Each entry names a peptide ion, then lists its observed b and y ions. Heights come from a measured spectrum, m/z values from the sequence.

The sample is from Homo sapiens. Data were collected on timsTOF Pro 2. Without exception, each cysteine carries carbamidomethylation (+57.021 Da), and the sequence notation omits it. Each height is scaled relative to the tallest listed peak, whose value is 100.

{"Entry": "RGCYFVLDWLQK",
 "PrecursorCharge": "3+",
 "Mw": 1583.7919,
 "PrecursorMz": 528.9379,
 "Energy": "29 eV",
 "peaks": [
  {"m_z": 275.171, "intensity": 100, "annotation": "y2"},
  {"m_z": 374.160, "intensity": 16, "annotation": "b3"},
  {"m_z": 537.224, "intensity": 44, "annotation": "b4"},
  {"m_z": 684.292, "intensity": 44, "annotation": "b5"},
  {"m_z": 689.362, "intensity": 14, "annotation": "y5"},
  {"m_z": 802.446, "intensity": 29, "annotation": "y6"}
]}

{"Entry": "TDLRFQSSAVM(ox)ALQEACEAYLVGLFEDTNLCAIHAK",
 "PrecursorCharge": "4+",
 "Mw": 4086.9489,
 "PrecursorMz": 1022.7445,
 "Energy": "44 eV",
 "peaks": [
  {"m_z": 355.209, "intensity": 39, "annotation": "y3"},
  {"m_z": 381.201, "intensity": 22, "annotation": "b6^2"},
  {"m_z": 468.233, "intensity": 23, "annotation": "b8^2"},
  {"m_z": 468.293, "intensity": 15, "annotation": "y4"},
  {"m_z": 503.751, "intensity": 73, "annotation": "b9^2"},
  {"m_z": 539.330, "intensity": 43, "annotation": "y5"},
  {"m_z": 553.285, "intensity": 45, "annotation": "b10^2"},
  {"m_z": 626.803, "intensity": 10, "annotation": "b11^2"},
  {"m_z": 636.306, "intensity": 9, "annotation": "y11^2"},
  {"m_z": 662.322, "intensity": 69, "annotation": "b12^2"},
  {"m_z": 699.361, "intensity": 70, "annotation": "y6"},
  {"m_z": 718.864, "intensity": 27, "annotation": "b13^2"},
  {"m_z": 761.394, "intensity": 29, "annotation": "b6"},
  {"m_z": 782.893, "intensity": 10, "annotation": "b14^2"},
  {"m_z": 794.893, "intensity": 21, "annotation": "y14^2"},
  {"m_z": 812.445, "intensity": 25, "annotation": "y7"},
  {"m_z": 847.414, "intensity": 100, "annotation": "b15^2"},
  {"m_z": 848.426, "intensity": 37, "annotation": "b7"},
  {"m_z": 882.933, "intensity": 12, "annotation": "b16^2"},
  {"m_z": 926.488, "intensity": 12, "annotation": "y8"},
  {"m_z": 935.458, "intensity": 20, "annotation": "b8"},
  {"m_z": 1006.495, "intensity": 10, "annotation": "b9"},
  {"m_z": 1018.020, "intensity": 39, "annotation": "y18^2"},
  {"m_z": 1027.469, "intensity": 25, "annotation": "b18^2"},
  {"m_z": 1062.988, "intensity": 36, "annotation": "b19^2"},
  {"m_z": 1082.541, "intensity": 65, "annotation": "y19^2"},
  {"m_z": 1105.564, "intensity": 42, "annotation": "b10"},
  {"m_z": 1142.562, "intensity": 10, "annotation": "y10"},
  {"m_z": 1162.556, "intensity": 45, "annotation": "y20^2"},
  {"m_z": 1198.075, "intensity": 42, "annotation": "y21^2"},
  {"m_z": 1262.596, "intensity": 59, "annotation": "y22^2"},
  {"m_z": 1271.605, "intensity": 29, "annotation": "y11"},
  {"m_z": 1323.636, "intensity": 21, "annotation": "b12"},
  {"m_z": 1326.625, "intensity": 22, "annotation": "y23^2"},
  {"m_z": 1383.167, "intensity": 23, "annotation": "y24^2"},
  {"m_z": 1418.673, "intensity": 21, "annotation": "y12"},
  {"m_z": 1418.686, "intensity": 10, "annotation": "y25^2"},
  {"m_z": 1436.720, "intensity": 11, "annotation": "b13"},
  {"m_z": 1531.757, "intensity": 51, "annotation": "y13"},
  {"m_z": 1588.779, "intensity": 19, "annotation": "y14"},
  {"m_z": 1693.821, "intensity": 11, "annotation": "b15"}
]}

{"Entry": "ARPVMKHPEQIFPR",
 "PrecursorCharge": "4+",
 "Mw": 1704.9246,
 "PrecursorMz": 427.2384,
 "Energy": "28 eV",
 "peaks": [
  {"m_z": 272.172, "intensity": 82, "annotation": "y2"},
  {"m_z": 410.734, "intensity": 64, "annotation": "b7^2"},
  {"m_z": 419.240, "intensity": 100, "annotation": "y3"},
  {"m_z": 424.267, "intensity": 17, "annotation": "b4"},
  {"m_z": 555.307, "intensity": 15, "annotation": "b5"},
  {"m_z": 660.383, "intensity": 59, "annotation": "y5"}
]}

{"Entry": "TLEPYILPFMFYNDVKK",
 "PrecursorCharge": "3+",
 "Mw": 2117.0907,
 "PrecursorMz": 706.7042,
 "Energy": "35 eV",
 "peaks": [
  {"m_z": 275.208, "intensity": 55, "annotation": "y2"},
  {"m_z": 374.276, "intensity": 38, "annotation": "y3"},
  {"m_z": 441.234, "intensity": 19, "annotation": "b4"},
  {"m_z": 457.243, "intensity": 31, "annotation": "y7^2"},
  {"m_z": 489.303, "intensity": 46, "annotation": "y4"},
  {"m_z": 522.763, "intensity": 47, "annotation": "y8^2"},
  {"m_z": 603.346, "intensity": 55, "annotation": "y5"},
  {"m_z": 604.298, "intensity": 31, "annotation": "b5"},
  {"m_z": 644.823, "intensity": 51, "annotation": "y10^2"},
  {"m_z": 701.365, "intensity": 27, "annotation": "y11^2"},
  {"m_z": 717.382, "intensity": 78, "annotation": "b6"},
  {"m_z": 757.907, "intensity": 99, "annotation": "y12^2"},
  {"m_z": 766.409, "intensity": 72, "annotation": "y6"},
  {"m_z": 830.466, "intensity": 30, "annotation": "b7"},
  {"m_z": 913.478, "intensity": 58, "annotation": "y7"},
  {"m_z": 1044.518, "intensity": 96, "annotation": "y8"},
  {"m_z": 1191.587, "intensity": 16, "annotation": "y9"},
  {"m_z": 1288.639, "intensity": 100, "annotation": "y10"},
  {"m_z": 1401.724, "intensity": 28, "annotation": "y11"},
  {"m_z": 1514.808, "intensity": 42, "annotation": "y12"}
]}

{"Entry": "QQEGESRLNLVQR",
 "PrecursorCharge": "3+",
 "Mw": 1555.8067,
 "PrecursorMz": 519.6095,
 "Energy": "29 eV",
 "peaks": [
  {"m_z": 303.178, "intensity": 29, "annotation": "y2"},
  {"m_z": 402.246, "intensity": 38, "annotation": "y3"},
  {"m_z": 449.783, "intensity": 55, "annotation": "y7^2"},
  {"m_z": 493.299, "intensity": 71, "annotation": "y8^2"},
  {"m_z": 515.330, "intensity": 62, "annotation": "y4"},
  {"m_z": 521.749, "intensity": 93, "annotation": "b9^2"},
  {"m_z": 557.820, "intensity": 32, "annotation": "y9^2"},
  {"m_z": 586.331, "intensity": 60, "annotation": "y10^2"},
  {"m_z": 629.373, "intensity": 100, "annotation": "y5"},
  {"m_z": 650.852, "intensity": 39, "annotation": "y11^2"},
  {"m_z": 742.457, "intensity": 40, "annotation": "y6"},
  {"m_z": 1155.575, "intensity": 13, "annotation": "b10"}
]}

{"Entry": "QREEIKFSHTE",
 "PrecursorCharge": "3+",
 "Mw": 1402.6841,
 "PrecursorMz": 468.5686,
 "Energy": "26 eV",
 "peaks": [
  {"m_z": 386.167, "intensity": 32, "annotation": "y3"},
  {"m_z": 414.210, "intensity": 27, "annotation": "b3"},
  {"m_z": 431.227, "intensity": 100, "annotation": "y7^2"},
  {"m_z": 473.199, "intensity": 34, "annotation": "y4"},
  {"m_z": 509.769, "intensity": 12, "annotation": "b8^2"},
  {"m_z": 543.252, "intensity": 48, "annotation": "b4"},
  {"m_z": 578.299, "intensity": 94, "annotation": "b9^2"},
  {"m_z": 620.267, "intensity": 28, "annotation": "y5"},
  {"m_z": 638.320, "intensity": 41, "annotation": "y10^2"},
  {"m_z": 656.336, "intensity": 13, "annotation": "b5"},
  {"m_z": 748.362, "intensity": 71, "annotation": "y6"},
  {"m_z": 784.431, "intensity": 56, "annotation": "b6"}
]}

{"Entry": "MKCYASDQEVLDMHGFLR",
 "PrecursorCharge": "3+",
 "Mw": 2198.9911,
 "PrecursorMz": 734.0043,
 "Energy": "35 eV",
 "peaks": [
  {"m_z": 260.143, "intensity": 42, "annotation": "b2"},
  {"m_z": 288.203, "intensity": 53, "annotation": "y2"},
  {"m_z": 315.180, "intensity": 100, "annotation": "y5^2"},
  {"m_z": 380.700, "intensity": 54, "annotation": "y6^2"},
  {"m_z": 420.173, "intensity": 30, "annotation": "b3"},
  {"m_z": 428.670, "intensity": 24, "annotation": "b7^2"},
  {"m_z": 492.293, "intensity": 83, "annotation": "y4"},
  {"m_z": 492.699, "intensity": 20, "annotation": "b8^2"},
  {"m_z": 494.755, "intensity": 46, "annotation": "y8^2"},
  {"m_z": 544.289, "intensity": 36, "annotation": "y9^2"},
  {"m_z": 557.221, "intensity": 40, "annotation": "b9^2"},
  {"m_z": 583.237, "intensity": 31, "annotation": "b4"},
  {"m_z": 606.755, "intensity": 38, "annotation": "b10^2"},
  {"m_z": 608.811, "intensity": 65, "annotation": "y10^2"},
  {"m_z": 629.352, "intensity": 34, "annotation": "y5"},
  {"m_z": 654.274, "intensity": 55, "annotation": "b5"},
  {"m_z": 672.840, "intensity": 60, "annotation": "y11^2"},
  {"m_z": 730.354, "intensity": 36, "annotation": "y12^2"},
  {"m_z": 741.306, "intensity": 26, "annotation": "b6"},
  {"m_z": 760.392, "intensity": 65, "annotation": "y6"},
  {"m_z": 773.870, "intensity": 38, "annotation": "y13^2"},
  {"m_z": 809.388, "intensity": 10, "annotation": "y14^2"},
  {"m_z": 856.333, "intensity": 27, "annotation": "b7"},
  {"m_z": 875.419, "intensity": 60, "annotation": "y7"},
  {"m_z": 890.920, "intensity": 12, "annotation": "y15^2"},
  {"m_z": 970.935, "intensity": 57, "annotation": "y16^2"},
  {"m_z": 984.391, "intensity": 21, "annotation": "b8"},
  {"m_z": 988.503, "intensity": 68, "annotation": "y8"},
  {"m_z": 1013.447, "intensity": 34, "annotation": "b17^2"},
  {"m_z": 1034.983, "intensity": 33, "annotation": "y17^2"},
  {"m_z": 1087.572, "intensity": 42, "annotation": "y9"},
  {"m_z": 1113.434, "intensity": 10, "annotation": "b9"},
  {"m_z": 1212.502, "intensity": 20, "annotation": "b10"},
  {"m_z": 1216.614, "intensity": 11, "annotation": "y10"},
  {"m_z": 1344.673, "intensity": 10, "annotation": "y11"},
  {"m_z": 1440.613, "intensity": 46, "annotation": "b12"},
  {"m_z": 1459.700, "intensity": 54, "annotation": "y12"},
  {"m_z": 1546.732, "intensity": 12, "annotation": "y13"}
]}

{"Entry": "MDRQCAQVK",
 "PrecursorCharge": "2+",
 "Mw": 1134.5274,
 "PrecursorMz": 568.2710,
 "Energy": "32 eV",
 "peaks": [
  {"m_z": 531.234, "intensity": 52, "annotation": "b4"},
  {"m_z": 691.265, "intensity": 21, "annotation": "b5"},
  {"m_z": 762.302, "intensity": 100, "annotation": "b6"},
  {"m_z": 890.361, "intensity": 79, "annotation": "b7"},
  {"m_z": 989.429, "intensity": 60, "annotation": "b8"}
]}

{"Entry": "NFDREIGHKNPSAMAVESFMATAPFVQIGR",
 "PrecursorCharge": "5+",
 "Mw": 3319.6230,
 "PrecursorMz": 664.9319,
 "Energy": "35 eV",
 "peaks": [
  {"m_z": 232.140, "intensity": 51, "annotation": "y2"},
  {"m_z": 473.283, "intensity": 100, "annotation": "y4"},
  {"m_z": 572.352, "intensity": 88, "annotation": "y5"},
  {"m_z": 606.299, "intensity": 47, "annotation": "b10^2"},
  {"m_z": 662.289, "intensity": 82, "annotation": "b5"},
  {"m_z": 719.420, "intensity": 55, "annotation": "y6"},
  {"m_z": 733.860, "intensity": 94, "annotation": "b13^2"},
  {"m_z": 775.373, "intensity": 69, "annotation": "b6"},
  {"m_z": 816.473, "intensity": 92, "annotation": "y7"},
  {"m_z": 834.899, "intensity": 20, "annotation": "b15^2"},
  {"m_z": 884.433, "intensity": 71, "annotation": "b16^2"},
  {"m_z": 948.955, "intensity": 90, "annotation": "b17^2"},
  {"m_z": 969.454, "intensity": 39, "annotation": "b8"},
  {"m_z": 1059.595, "intensity": 27, "annotation": "y10"}
]}

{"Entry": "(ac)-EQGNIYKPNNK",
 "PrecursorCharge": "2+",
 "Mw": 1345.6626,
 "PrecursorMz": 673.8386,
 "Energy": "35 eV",
 "peaks": [
  {"m_z": 357.140, "intensity": 74, "annotation": "b3"},
  {"m_z": 472.251, "intensity": 100, "annotation": "y4"},
  {"m_z": 600.346, "intensity": 66, "annotation": "y5"},
  {"m_z": 763.410, "intensity": 80, "annotation": "y6"},
  {"m_z": 876.494, "intensity": 70, "annotation": "y7"},
  {"m_z": 990.537, "intensity": 40, "annotation": "y8"},
  {"m_z": 1047.558, "intensity": 54, "annotation": "y9"},
  {"m_z": 1175.617, "intensity": 12, "annotation": "y10"}
]}

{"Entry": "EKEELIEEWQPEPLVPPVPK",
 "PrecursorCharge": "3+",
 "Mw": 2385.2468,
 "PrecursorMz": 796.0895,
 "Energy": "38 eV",
 "peaks": [
  {"m_z": 244.166, "intensity": 43, "annotation": "y2"},
  {"m_z": 258.145, "intensity": 48, "annotation": "b2"},
  {"m_z": 387.187, "intensity": 46, "annotation": "b3"},
  {"m_z": 423.776, "intensity": 73, "annotation": "y8^2"},
  {"m_z": 440.287, "intensity": 37, "annotation": "y4"},
  {"m_z": 500.745, "intensity": 8, "annotation": "b8^2"},
  {"m_z": 516.230, "intensity": 38, "annotation": "b4"},
  {"m_z": 536.824, "intensity": 18, "annotation": "y10^2"},
  {"m_z": 537.340, "intensity": 100, "annotation": "y5"},
  {"m_z": 593.785, "intensity": 31, "annotation": "b9^2"},
  {"m_z": 629.314, "intensity": 37, "annotation": "b5"},
  {"m_z": 636.408, "intensity": 73, "annotation": "y6"},
  {"m_z": 657.814, "intensity": 26, "annotation": "b10^2"},
  {"m_z": 742.398, "intensity": 19, "annotation": "b6"},
  {"m_z": 749.492, "intensity": 8, "annotation": "y7"},
  {"m_z": 846.545, "intensity": 67, "annotation": "y8"},
  {"m_z": 871.441, "intensity": 38, "annotation": "b7"},
  {"m_z": 879.477, "intensity": 42, "annotation": "y15^2"},
  {"m_z": 975.587, "intensity": 11, "annotation": "y9"},
  {"m_z": 1000.483, "intensity": 48, "annotation": "b8"},
  {"m_z": 1072.640, "intensity": 28, "annotation": "y10"},
  {"m_z": 1120.578, "intensity": 9, "annotation": "b19^2"},
  {"m_z": 1186.563, "intensity": 9, "annotation": "b9"},
  {"m_z": 1314.621, "intensity": 17, "annotation": "b10"},
  {"m_z": 1386.778, "intensity": 8, "annotation": "y12"},
  {"m_z": 1540.717, "intensity": 8, "annotation": "b12"}
]}

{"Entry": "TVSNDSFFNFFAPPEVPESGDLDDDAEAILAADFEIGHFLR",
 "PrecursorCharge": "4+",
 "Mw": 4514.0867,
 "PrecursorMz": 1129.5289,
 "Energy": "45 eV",
 "peaks": [
  {"m_z": 517.225, "intensity": 53, "annotation": "b5"},
  {"m_z": 629.352, "intensity": 100, "annotation": "y5"},
  {"m_z": 1159.505, "intensity": 41, "annotation": "b10"},
  {"m_z": 1245.593, "intensity": 82, "annotation": "y23^2"},
  {"m_z": 1358.641, "intensity": 45, "annotation": "y25^2"},
  {"m_z": 1377.611, "intensity": 100, "annotation": "b12"},
  {"m_z": 1521.222, "intensity": 47, "annotation": "y28^2"},
  {"m_z": 1569.749, "intensity": 20, "annotation": "y29^2"},
  {"m_z": 1605.267, "intensity": 22, "annotation": "y30^2"}
]}

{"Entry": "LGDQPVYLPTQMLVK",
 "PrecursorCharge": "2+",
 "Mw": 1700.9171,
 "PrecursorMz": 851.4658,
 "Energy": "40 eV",
 "peaks": [
  {"m_z": 286.140, "intensity": 51, "annotation": "b3"},
  {"m_z": 414.198, "intensity": 22, "annotation": "b4"},
  {"m_z": 610.320, "intensity": 47, "annotation": "b6"},
  {"m_z": 719.412, "intensity": 27, "annotation": "y6"},
  {"m_z": 816.465, "intensity": 56, "annotation": "y7"},
  {"m_z": 886.467, "intensity": 47, "annotation": "b8"},
  {"m_z": 929.549, "intensity": 100, "annotation": "y8"},
  {"m_z": 1288.733, "intensity": 53, "annotation": "y11"}
]}